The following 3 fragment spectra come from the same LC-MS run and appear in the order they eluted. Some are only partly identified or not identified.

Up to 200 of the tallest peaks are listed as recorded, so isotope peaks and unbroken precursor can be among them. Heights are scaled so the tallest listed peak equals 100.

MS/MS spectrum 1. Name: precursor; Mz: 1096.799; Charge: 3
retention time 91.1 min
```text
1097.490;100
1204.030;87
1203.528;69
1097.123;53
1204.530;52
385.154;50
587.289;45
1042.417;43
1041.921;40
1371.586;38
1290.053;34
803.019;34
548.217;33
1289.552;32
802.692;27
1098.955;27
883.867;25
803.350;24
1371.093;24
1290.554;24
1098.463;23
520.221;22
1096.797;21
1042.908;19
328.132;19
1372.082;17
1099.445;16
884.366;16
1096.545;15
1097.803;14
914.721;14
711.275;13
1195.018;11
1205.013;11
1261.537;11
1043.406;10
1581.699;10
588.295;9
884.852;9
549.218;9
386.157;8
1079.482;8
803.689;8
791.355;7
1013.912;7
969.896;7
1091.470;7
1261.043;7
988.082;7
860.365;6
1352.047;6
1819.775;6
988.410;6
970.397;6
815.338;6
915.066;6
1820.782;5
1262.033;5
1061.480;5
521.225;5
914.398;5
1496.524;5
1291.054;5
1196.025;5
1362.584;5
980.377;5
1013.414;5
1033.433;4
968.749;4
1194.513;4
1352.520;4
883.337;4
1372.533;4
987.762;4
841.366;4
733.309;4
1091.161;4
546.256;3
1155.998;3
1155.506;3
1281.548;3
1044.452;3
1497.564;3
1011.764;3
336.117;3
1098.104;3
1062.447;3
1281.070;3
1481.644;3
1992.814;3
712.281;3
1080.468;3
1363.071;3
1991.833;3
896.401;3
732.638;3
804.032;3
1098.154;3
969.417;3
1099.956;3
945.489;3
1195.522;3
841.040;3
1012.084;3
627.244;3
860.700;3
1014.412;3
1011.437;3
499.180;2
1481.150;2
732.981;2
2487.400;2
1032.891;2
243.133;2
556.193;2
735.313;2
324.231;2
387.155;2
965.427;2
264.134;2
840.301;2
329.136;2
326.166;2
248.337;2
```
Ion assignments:
  328.132 b3
  329.136 b3 13C
  336.117 YGD internal
  385.154 b4
  386.157 b4 13C
  499.180 YYGD internal
  520.221 y10-NH3 2+
  548.217 b5
  549.218 b5 13C
  587.289 y6
  588.295 y6 13C
  711.275 b6
  712.281 b6 13C
  735.313 y13 2+
  815.338 y14 2+
  883.337 b8
  883.867 y15 2+
  884.366 y15 2+ 13C
  969.896 y17 2+
  970.397 y17 2+ 13C
  980.377 b9
  1011.437 y28 3+
  1011.764 y28 3+ 13C
  1013.414 y18 2+
  1013.912 y18 2+ 13C
  1014.412 y18 2+ 13C2
  1041.921 y19 2+
  1042.417 y19 2+ 13C
  1096.797 prec 3+
  1097.123 prec 3+ 13C
  1098.463 y20 2+
  1098.955 y20 2+ 13C
  1194.513 y22-H2O 2+
  1195.018 y22-NH3 2+
  1195.522 y22-NH3 2+ 13C
  1196.025 y22-NH3 2+ 13C2
  1203.528 y22 2+
  1204.030 y22 2+ 13C
  1204.530 y22 2+ 13C2
  1261.043 y23 2+
  1261.537 y23 2+ 13C
  1262.033 y23 2+ 13C2
  1289.552 y24 2+
  1290.053 y24 2+ 13C
  1290.554 y24 2+ 13C2
  1291.054 y24 2+ 13C3
  1362.584 y25-NH3 2+
  1371.093 y25 2+
  1371.586 y25 2+ 13C
  1372.082 y25 2+ 13C2
  1481.150 y27 2+
  1481.644 y27 2+ 13C
  1819.775 b17
  1820.782 b17 13C
Call: C[Pyro-carbamidomethyl]LAGYYGDPIIGSGDHC[Carbamidomethyl]RPC[Carbamidomethyl]PC[Carbamidomethyl]PDGPNSGR (prob. 70%)

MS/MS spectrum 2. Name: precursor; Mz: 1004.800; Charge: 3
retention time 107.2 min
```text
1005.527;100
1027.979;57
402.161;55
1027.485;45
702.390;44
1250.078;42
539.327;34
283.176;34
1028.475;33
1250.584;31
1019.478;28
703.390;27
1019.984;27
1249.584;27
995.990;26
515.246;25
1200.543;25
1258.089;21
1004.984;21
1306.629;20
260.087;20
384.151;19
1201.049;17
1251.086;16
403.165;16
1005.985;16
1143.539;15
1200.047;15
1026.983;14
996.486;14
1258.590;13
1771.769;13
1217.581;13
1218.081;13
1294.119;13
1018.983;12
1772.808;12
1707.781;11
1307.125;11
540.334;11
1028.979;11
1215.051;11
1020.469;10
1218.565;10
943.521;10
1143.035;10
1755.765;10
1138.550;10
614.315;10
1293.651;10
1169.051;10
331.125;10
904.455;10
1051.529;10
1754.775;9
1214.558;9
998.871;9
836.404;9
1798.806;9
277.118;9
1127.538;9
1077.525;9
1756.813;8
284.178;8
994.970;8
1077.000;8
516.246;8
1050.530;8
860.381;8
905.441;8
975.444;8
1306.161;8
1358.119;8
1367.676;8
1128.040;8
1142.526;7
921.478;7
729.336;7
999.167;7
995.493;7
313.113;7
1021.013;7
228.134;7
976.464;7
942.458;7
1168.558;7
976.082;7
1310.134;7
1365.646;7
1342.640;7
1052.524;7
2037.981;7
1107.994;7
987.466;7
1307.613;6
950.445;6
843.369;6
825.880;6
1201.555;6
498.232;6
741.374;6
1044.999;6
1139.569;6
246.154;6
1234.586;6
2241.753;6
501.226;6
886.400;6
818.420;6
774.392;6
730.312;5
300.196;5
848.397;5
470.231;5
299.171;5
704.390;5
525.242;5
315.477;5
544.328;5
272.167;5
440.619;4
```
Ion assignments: -
Call: unknown

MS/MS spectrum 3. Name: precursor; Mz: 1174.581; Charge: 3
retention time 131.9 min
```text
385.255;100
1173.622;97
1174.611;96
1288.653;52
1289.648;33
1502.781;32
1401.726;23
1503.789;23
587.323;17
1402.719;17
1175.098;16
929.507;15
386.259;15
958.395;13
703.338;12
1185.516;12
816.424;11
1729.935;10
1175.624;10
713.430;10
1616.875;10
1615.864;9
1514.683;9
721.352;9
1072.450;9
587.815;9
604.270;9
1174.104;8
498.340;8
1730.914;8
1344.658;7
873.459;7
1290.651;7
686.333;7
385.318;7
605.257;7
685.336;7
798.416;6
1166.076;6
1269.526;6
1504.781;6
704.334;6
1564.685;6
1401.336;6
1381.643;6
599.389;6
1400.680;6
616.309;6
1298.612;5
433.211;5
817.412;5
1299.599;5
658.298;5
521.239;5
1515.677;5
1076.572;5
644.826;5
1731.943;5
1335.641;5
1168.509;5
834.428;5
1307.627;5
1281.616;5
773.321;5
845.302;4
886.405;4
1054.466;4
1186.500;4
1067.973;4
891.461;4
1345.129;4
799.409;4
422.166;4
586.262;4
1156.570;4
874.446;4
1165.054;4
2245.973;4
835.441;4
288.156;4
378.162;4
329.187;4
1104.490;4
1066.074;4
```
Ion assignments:
  288.156 b3
  385.255 y3
  386.259 y3 13C
  422.166 SYNG internal
  433.211 b4-H2O
  498.340 y4
  587.323 y10 2+
  599.389 y5
  604.270 b6-H2O
  605.257 b6-NH3
  644.826 y11 2+
  703.338 b7-H2O
  713.430 y6
  721.352 b7
  816.424 b8-H2O
  817.412 b8-NH3
  834.428 b8
  873.459 b9-H2O
  891.461 b9
  929.507 y8
  1076.572 y9
  1288.653 y11
  1289.648 y11 13C
  1290.651 y11 13C2
  1335.641 y24-NH3 2+
  1400.680 y25 2+
  1401.726 y12
  1402.719 y12 13C
  1502.781 y13
  1503.789 y13 13C
  1504.781 y13 13C2
  1564.685 b15
  1615.864 y14
  1616.875 y14 13C
  1729.935 y15
Call: TVSYNGVLGPEC[Carbamidomethyl]GTENLNLTLDPFSENTIPLR via the M+1 peak (prob. 90%) or TVSYNGVLGPEC[Carbamidomethyl]GTENLN[Deamidated]LTLDPFSENTIPLR (prob. 5%)
A deamidated peptide is hard to tell from a heavier isotope of the unmodified one.

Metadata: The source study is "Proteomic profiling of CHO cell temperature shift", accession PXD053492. organism=Cricetulus griseus. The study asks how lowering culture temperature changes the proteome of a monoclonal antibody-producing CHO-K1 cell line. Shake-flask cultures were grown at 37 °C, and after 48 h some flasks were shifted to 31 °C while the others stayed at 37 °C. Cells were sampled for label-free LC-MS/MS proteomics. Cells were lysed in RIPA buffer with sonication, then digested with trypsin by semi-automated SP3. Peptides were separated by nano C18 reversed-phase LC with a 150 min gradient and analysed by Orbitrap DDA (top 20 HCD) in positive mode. Experimental condition: strain: CHO-K1 (monoclonal antibody producing); material: cells; medium: SFM-II; treatment: 37 °C (no shift). Peptides were generated by digestion with trypsin. The spectra come from Orbitrap Eclipse, and fragmentation was by HCD.